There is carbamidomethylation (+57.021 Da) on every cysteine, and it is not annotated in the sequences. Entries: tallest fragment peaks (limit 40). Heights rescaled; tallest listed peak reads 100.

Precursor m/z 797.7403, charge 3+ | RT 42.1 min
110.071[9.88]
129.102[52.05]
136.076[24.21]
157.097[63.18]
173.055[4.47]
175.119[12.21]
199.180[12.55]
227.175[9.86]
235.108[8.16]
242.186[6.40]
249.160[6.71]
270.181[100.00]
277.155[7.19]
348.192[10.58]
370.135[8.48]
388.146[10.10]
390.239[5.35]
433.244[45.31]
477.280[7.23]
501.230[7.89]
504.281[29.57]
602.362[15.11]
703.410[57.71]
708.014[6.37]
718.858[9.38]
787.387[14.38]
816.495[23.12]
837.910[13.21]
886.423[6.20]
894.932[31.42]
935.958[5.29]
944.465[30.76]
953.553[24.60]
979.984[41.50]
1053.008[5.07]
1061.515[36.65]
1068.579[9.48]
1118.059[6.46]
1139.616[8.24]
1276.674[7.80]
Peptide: [Carbamyl]-LLYAVNTHCHADHITGSGLLR (near certain, 99%)
PTMs: carbamylation on the N-terminus
Theoretical neutral mass: 2390.1913 Da
Precursor mass error: +3.2 ppm
Matched intensity: 95%
Backbone bonds with an ion: 16 of 20
Order taken from the database: G16-L20
Annotation:
110.071[9.88] "H immonium"
129.102[52.05] "a1"
136.076[24.21] "Y immonium"
157.097[63.18] "b1"
173.055[4.47] "?"
175.119[12.21] "y1"
199.180[12.55] "internal LL-CO"
227.175[9.86] "internal LL"
235.108[8.16] "internal YA"
242.186[6.40] "a2"
249.160[6.71] "internal LY-CO"
270.181[100.00] "b2"
277.155[7.19] "internal LY"
348.192[10.58] "internal LYA"
370.135[8.48] "?"
388.146[10.10] "?"
390.239[5.35] "?"
433.244[45.31] "b3"
477.280[7.23] "y9²⁺"
501.230[7.89] "?"
504.281[29.57] "b4"
602.362[15.11] "y6"
703.410[57.71] "y7"
708.014[6.37] "y19³⁺"
718.858[9.38] "y13²⁺"
787.387[14.38] "y14²⁺"
816.495[23.12] "y8"
837.910[13.21] "y15²⁺"
886.423[6.20] "b15-H2O²⁺"
894.932[31.42] "y16²⁺"
935.958[5.29] "y17-NH3²⁺"
944.465[30.76] "y17²⁺"
953.553[24.60] "y9"
979.984[41.50] "y18²⁺"
1053.008[5.07] "y19-NH3²⁺"
1061.515[36.65] "y19²⁺"
1068.579[9.48] "y10"
1118.059[6.46] "y20²⁺"
1139.616[8.24] "y11"
1276.674[7.80] "y12"

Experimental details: Biological source: Homo sapiens. Recorded for this sample: clinical group: histologically normal; time: adult; material: CD4+ T cells; extract: basic reversed-phase peptide fractionation; method: basic reversed-phase fractionation, LTQ Orbitrap Velos; fraction: 02. The proteins were cleaved with trypsin. Fragmented using HCD.